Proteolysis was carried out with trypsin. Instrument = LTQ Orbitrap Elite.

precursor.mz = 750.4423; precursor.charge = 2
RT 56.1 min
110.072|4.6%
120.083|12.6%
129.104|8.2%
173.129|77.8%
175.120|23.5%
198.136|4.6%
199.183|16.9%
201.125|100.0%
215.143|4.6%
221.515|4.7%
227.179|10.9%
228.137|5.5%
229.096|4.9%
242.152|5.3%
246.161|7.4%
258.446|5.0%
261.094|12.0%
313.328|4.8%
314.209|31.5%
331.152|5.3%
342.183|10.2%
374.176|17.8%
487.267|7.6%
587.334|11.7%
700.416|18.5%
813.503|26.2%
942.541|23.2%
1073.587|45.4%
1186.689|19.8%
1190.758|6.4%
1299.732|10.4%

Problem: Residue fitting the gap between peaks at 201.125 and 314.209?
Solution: With a residue mass of 113.084, leucine or isoleucine (L/I) matches the gap of 113.084.

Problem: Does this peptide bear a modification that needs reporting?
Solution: Nope.

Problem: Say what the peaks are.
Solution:
- 175.120: y1
- 246.161: y2
- 587.334: y5
- 700.416: y6
- 813.503: y7
- 942.541: y8
- 1073.587: y9
- 1186.689: y10
- 1299.732: y11
- 201.125: b2
- 314.209: b3
- 173.129: a2
- 199.183: int. LI-CO
- 227.179: int. LI
- 228.137: int. IN
- 229.096: int. NN
- 261.094: int. ME
- 374.176: int. IME

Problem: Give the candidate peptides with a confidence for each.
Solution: TVLIMELINNIAR 99%

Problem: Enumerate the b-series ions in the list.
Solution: b2 and b3.

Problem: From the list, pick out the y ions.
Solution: y1, y2, y5, y6, y7, y8, y9, y10 and y11.

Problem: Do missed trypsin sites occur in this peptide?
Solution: The peptide contains none.

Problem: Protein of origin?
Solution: ATP synthase subunit beta (CSKR_107118, A0A8T1MTZ3, Clonorchis sinensis), residues 207 to 219; the same sequence is also encoded elsewhere (other genes: 1).